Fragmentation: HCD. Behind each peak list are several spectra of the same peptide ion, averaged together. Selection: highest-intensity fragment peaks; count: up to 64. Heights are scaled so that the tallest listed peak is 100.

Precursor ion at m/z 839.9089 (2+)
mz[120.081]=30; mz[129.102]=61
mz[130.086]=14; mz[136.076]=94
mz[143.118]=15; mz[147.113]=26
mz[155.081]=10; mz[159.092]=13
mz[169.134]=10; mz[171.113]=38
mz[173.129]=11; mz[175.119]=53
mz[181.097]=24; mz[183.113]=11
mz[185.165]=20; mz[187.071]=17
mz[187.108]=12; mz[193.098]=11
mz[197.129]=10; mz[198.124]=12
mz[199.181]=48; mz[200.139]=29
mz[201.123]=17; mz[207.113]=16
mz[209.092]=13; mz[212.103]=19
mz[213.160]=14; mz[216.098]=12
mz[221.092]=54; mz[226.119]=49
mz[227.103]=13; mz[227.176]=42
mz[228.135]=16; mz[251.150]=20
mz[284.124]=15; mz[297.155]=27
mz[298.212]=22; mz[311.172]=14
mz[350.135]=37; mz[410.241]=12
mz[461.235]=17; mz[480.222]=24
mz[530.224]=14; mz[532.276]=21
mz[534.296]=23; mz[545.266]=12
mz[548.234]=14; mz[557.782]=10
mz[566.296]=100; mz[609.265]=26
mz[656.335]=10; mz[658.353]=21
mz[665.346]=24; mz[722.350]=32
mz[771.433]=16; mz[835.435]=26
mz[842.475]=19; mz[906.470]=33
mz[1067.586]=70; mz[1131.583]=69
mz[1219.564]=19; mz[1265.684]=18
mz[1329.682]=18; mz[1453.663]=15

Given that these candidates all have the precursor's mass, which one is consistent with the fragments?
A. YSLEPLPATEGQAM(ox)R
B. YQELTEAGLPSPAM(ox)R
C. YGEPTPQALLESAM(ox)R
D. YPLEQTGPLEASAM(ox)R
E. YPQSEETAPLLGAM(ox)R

Answer C: YGEPTPQALLESAM(ox)R. Totals of matched b and y ions: 2 for A, 1 for B, 13 for C, 2 for D and 1 for E.

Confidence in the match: 99%
Fragment matches: {"136.076": "imm(Y)", "175.119": "y1", "193.098": "a2", "221.092": "b2", "284.124": "internal-GEP", "297.155": "internal-PQA", "298.212": "internal-ALL", "350.135": "b3", "410.241": "internal-PQAL", "480.222": "y4", "530.224": "b5-H2O", "534.296": "y10-CH4SO²⁺", "545.266": "y5-CH4SO", "548.234": "b5", "557.782": "y10-NH3²⁺", "566.296": "y10²⁺", "609.265": "y5", "656.335": "y12-H2O²⁺", "658.353": "y6-CH4SO", "665.346": "y12²⁺", "722.350": "y6", "771.433": "y7-CH4SO", "835.435": "y7", "842.475": "y8-CH4SO", "906.470": "y8", "1067.586": "y10-CH4SO", "1131.583": "y10", "1265.684": "y12-CH4SO", "1329.682": "y12"}